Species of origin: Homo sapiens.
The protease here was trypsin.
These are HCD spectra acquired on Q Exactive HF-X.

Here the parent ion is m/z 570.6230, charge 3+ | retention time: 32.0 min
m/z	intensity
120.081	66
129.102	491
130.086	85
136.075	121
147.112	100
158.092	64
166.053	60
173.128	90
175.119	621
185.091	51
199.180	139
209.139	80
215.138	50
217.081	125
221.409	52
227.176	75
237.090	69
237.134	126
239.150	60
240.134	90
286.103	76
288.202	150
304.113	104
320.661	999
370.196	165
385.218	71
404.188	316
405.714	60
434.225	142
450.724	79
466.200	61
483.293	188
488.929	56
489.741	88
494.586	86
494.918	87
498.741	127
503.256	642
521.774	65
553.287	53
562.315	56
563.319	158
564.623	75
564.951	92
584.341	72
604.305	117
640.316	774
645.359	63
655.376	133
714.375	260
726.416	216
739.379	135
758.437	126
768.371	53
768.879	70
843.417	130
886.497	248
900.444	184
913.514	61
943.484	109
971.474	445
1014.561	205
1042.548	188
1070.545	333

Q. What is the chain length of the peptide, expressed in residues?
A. The peptide has 15 residues.

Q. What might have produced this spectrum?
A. IDRLTDEGAVHVNDR
Posterior probability: 99%

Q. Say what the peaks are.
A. 175.12 -> y_1, 404.19 -> y_3, 503.26 -> y_4, 640.32 -> y_5, 320.66 -> y_5^2, 739.38 -> y_6, 370.20 -> y_6^2, 405.71 -> y_7^2, 434.23 -> y_8^2, 498.74 -> y_9^2, 494.59 -> y_13^3, 385.22 -> b_3, 714.38 -> b_6, 843.42 -> b_7, 900.44 -> b_8, 450.72 -> b_8^2, 971.47 -> b_9, 1070.55 -> b_10, 604.31 -> b_11^2, 768.37 -> b_14^2, 158.09 -> y_1-NH3, 489.74 -> y_9-H2O^2, 943.48 -> a_9, 1042.55 -> a_10, 564.62 -> p-H2O^3, 564.95 -> p-NH3^3, 209.14 -> VH-CO internal, 215.14 -> LT internal, 217.08 -> TD internal, 237.13 -> VH internal, 466.20 -> HVND internal, 494.92 -> y_13^3 M+1, 768.88 -> b_14^2 M+1